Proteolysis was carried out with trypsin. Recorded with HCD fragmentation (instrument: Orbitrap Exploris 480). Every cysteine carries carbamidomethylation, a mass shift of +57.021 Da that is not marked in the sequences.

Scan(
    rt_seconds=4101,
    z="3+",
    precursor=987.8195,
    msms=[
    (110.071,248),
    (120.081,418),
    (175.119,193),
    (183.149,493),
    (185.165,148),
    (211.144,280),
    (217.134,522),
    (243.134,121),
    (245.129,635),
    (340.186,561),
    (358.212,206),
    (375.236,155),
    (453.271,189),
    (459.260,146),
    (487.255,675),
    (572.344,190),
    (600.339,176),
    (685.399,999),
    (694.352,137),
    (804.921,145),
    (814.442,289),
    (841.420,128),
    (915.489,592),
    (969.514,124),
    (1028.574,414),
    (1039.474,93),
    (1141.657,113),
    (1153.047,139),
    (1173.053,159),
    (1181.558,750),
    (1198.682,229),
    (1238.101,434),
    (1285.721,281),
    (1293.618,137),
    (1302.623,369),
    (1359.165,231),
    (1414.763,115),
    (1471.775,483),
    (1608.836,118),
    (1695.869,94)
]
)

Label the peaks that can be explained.
110.071: Imm-H
120.081: Imm-F
175.119: y1
183.149: PI-CO internal
211.144: PI internal
217.134: a2
243.134: IE internal
245.129: b2
340.186: PIE internal
358.212: b3
375.236: y3
453.271: PIEI internal
459.260: a4
487.255: b4
572.344: a5
600.339: b5
685.399: y6
804.921: y15++
814.442: y7
915.489: y8
1028.574: y9
1141.657: y10
1153.047: y21++
1173.053: y22-NH3++
1181.558: y22++
1198.682: y11
1238.101: y23++
1285.721: y12
1293.618: y24-H2O++
1302.623: y24++
1359.165: y25++
1414.763: y13
1471.775: y14
1608.836: y15
1695.869: y16

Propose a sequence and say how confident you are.
FPIEIGSCNFTSHGESGLLTEPNVSLR (confidence 99%)